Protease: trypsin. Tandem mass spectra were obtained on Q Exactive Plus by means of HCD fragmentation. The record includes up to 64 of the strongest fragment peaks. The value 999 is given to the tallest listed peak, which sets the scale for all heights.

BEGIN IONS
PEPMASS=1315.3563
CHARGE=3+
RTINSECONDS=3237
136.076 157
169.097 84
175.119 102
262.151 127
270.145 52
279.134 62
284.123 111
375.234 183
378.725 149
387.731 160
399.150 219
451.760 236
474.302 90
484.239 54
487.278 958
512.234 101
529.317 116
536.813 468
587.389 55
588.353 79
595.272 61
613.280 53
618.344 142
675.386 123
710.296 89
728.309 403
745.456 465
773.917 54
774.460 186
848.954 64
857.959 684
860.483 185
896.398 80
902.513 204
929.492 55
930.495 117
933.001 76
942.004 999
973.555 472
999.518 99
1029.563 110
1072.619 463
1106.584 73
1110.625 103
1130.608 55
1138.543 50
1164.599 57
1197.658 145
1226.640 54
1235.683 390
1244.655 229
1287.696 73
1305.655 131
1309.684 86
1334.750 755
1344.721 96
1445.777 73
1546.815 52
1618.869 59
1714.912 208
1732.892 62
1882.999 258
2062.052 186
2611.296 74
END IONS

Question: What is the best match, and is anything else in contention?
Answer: (tmt)-GSITSVQAVYVPADDLTDPAPATTFSHLDGTLVLSR (prob. 0.95); (tmt)-GSITSVQAVYVPADDLTDPAPATTFSLHDGTLVLSR (prob. 0.05)
These differ by one swap of neighbours.

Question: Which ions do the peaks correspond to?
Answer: 175.119 is y1, 262.151 is y2, 375.234 is y3, 474.302 is y4, 587.389 is y5, 745.456 is y7, 860.483 is y8, 1110.625 is y10, 1197.658 is y11, 1344.721 is y12, 1445.777 is y13, 1546.815 is y14, 773.917 is y14^2, 1714.912 is y16, 857.959 is y16^2, 1882.999 is y18, 942.004 is y18^2, 999.518 is y19^2, 1106.584 is y21^2, 1305.655 is y25^2, 588.353 is b4, 675.386 is b5, 774.460 is b6, 902.513 is b7, 973.555 is b8, 1072.619 is b9, 1235.683 is b10, 1334.750 is b11, 1732.892 is b15, 2062.052 is b18, 848.954 is y16-H2O^2, 933.001 is y18-H2O^2, 1309.684 is p-NH3^3, 169.097 is PA internal, 270.145 is PAT internal, 284.123 is PAD internal, 399.150 is PADD internal, 512.234 is PADDL internal, 613.280 is PADDLT internal, 136.076 is immonium Y